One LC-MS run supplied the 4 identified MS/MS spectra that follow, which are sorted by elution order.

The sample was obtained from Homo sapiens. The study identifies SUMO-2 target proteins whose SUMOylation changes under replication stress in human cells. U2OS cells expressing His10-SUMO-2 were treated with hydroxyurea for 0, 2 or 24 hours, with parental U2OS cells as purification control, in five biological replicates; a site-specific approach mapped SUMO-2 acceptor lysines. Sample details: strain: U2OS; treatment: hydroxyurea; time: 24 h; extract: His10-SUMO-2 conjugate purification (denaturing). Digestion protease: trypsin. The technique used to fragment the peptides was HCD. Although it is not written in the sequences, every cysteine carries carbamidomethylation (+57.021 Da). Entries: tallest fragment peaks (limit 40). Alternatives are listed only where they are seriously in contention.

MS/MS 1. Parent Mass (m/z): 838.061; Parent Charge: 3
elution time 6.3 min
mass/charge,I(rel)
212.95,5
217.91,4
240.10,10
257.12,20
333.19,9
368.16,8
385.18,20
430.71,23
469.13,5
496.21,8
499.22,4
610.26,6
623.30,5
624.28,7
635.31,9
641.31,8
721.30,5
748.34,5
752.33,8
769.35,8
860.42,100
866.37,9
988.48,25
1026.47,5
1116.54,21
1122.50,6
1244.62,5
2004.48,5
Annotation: 333.19 y3 +GTR, 635.31 y6 +SSQ, 860.42 y8 +PQ, 430.71 y8^2, 988.48 y9 +Q, 1116.54 y10 +Q, 257.12 b2 +QQ, 385.18 b3 +Q, 641.31 b5 +QQ, 769.35 b6 +Q, 240.10 b2-NH3, 368.16 b3-NH3, 496.21 b4-NH3, 624.28 b5-NH3, 752.33 b6-NH3, 1122.50 b9-NH3
Peptide: QQQQQQQQNQQQQPQSSQGTR isolated at M+1 [85%]
Share of listed intensity explained: 82% | Source protein: MYND-type zinc finger-containing chromatin reader ZMYND8 (ZMYND8, Q9ULU4) | Organism: Homo sapiens | Order not shown by the fragments: Q7-Q11, P14-Q15, S16-Q18, G19-R21

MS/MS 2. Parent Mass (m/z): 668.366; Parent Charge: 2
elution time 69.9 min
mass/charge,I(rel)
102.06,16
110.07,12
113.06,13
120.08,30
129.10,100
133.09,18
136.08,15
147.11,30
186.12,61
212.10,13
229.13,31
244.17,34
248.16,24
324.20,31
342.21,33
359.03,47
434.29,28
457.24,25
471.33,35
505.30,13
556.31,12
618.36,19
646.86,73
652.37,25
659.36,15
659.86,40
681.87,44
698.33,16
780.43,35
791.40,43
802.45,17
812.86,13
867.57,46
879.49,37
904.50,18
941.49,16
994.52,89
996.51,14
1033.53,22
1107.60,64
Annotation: 147.11 y1 +K, 248.16 y2 +T, 505.30 y5 +SGL, 652.37 y6 +F, 780.43 y7 +Q, 879.49 y8 +V, 994.52 y9 +D, 1107.60 y10 +L, 618.36 y11^2 +K, 229.13 b2 +(+43.01)-GK, 342.21 b3 +L, 457.24 b4 +D, 556.31 b5 +V, 129.10 y1-H2O, 212.10 b2-NH3, 324.20 b3-H2O, 659.36 prec-H2O^2, 659.86 prec-NH3^2, 120.08 imm. F
Peptide: (+43.01)-GKLDVQFSGLTK [99%]
Share of listed intensity explained: 52% | Source protein: Filamin-A (FLNA, P21333) | Organism: Homo sapiens | Order not shown by the fragments: S8-L10

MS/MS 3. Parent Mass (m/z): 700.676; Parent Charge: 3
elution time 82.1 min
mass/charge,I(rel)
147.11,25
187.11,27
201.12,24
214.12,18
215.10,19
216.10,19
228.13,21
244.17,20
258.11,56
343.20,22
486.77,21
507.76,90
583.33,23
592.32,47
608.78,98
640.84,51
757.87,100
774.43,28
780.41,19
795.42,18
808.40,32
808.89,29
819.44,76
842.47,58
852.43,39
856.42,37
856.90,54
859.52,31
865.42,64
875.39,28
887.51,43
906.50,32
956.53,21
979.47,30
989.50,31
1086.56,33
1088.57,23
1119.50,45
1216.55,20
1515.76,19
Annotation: 147.11 y1 +K, 583.33 y4 +WHL, 795.42 y6 +PD, 852.43 y7 +G, 989.50 y8 +H, 1088.57 y9 +V, 757.87 y13^2, 808.40 y14^2 +T, 865.42 y15^2 +N, 979.47 y17^2 +DI, 258.11 b2 +(+43.01)-VD, 856.42 y15-H2O^2, 856.90 y15-NH3^2, 343.20 a3
Peptide: (+43.01)-VDINTPDVDVHGPDWHLK [99%]
Share of listed intensity explained: 37% | Source protein: Neuroblast differentiation-associated protein AHNAK (AHNAK, Q09666) | Organism: Homo sapiens | Order not shown by the fragments: P6-D9, P13-D14, W15-L17

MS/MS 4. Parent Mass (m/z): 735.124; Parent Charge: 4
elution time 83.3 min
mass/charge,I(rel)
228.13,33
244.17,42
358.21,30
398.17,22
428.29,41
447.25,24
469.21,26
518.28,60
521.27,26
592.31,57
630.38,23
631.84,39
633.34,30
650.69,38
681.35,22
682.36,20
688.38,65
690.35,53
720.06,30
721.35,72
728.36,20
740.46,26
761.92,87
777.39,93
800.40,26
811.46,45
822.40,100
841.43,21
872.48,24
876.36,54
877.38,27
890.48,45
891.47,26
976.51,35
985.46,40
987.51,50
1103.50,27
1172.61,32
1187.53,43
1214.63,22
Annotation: 244.17 y2 +PK, 358.21 y3 +N, 521.27 y4 +Y, 592.31 y5 +A, 721.35 y6 +E, 822.40 y7 +T, 985.46 y8 +Y, 1187.53 y10 +SD, 681.35 b6, 518.28 b9^2 +KPE, 631.84 b11^2 +NI, 688.38 b12^2 +L, 761.92 b13^2 +F, 811.46 b14^2 +V, 976.51 b17^2 +QSD, 228.13 int(NI)
Peptide: LTHTDLKPENILFVQSDYTEAYNPK isolated at M+1 [90%]
Share of listed intensity explained: 50% | Source protein: Dual specificity protein kinase CLK1 (CLK1, P49759) | Organism: Homo sapiens | Order not shown by the fragments: L1-L6, K7-E9, N10-I11, S16-D17, P24-K25